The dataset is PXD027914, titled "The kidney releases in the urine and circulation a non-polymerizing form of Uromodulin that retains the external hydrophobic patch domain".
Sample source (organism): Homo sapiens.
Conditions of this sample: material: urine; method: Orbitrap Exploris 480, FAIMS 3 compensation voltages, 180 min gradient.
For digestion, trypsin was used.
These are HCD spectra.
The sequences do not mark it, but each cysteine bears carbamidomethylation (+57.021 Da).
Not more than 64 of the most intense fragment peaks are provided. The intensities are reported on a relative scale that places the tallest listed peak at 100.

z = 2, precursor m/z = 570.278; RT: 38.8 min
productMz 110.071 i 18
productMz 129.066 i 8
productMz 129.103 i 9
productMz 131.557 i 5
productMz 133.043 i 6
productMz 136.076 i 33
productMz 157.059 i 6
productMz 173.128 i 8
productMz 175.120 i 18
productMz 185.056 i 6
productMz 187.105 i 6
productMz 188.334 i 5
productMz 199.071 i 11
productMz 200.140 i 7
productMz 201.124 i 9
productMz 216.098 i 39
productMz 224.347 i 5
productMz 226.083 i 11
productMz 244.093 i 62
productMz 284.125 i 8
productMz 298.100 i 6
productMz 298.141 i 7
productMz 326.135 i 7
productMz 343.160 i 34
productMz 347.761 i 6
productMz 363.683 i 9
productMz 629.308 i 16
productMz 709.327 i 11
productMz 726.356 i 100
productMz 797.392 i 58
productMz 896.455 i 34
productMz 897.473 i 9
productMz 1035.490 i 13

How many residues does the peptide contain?
It contains 10 residues.

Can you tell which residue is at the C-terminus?
It is arginine (R).

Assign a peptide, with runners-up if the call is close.
NEVAPGYFSR
Confidence: 99%
Lower-ranked matches: none

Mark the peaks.
y6+ 726.356, b2+ 244.093, y7+ 797.392, a2+ 216.098, y8+ 896.455, b3+ 343.160, immonium Y 136.076, y1+ 175.120, y5+ 629.308, y6-NH3+ 709.327, b2-H2O+ 226.083, y6++ 363.683, b3-NH3+ 326.135

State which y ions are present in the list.
y1, y5, y6, y7 and y8.

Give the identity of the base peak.
mz=726.356; ion=y6+; description=the last 6 residues (PGYFSR), charge 1+

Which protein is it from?
Secreted and transmembrane protein 1 (SECTM1, Q8WVN6), residues 79 to 88.

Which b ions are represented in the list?
b2 and b3.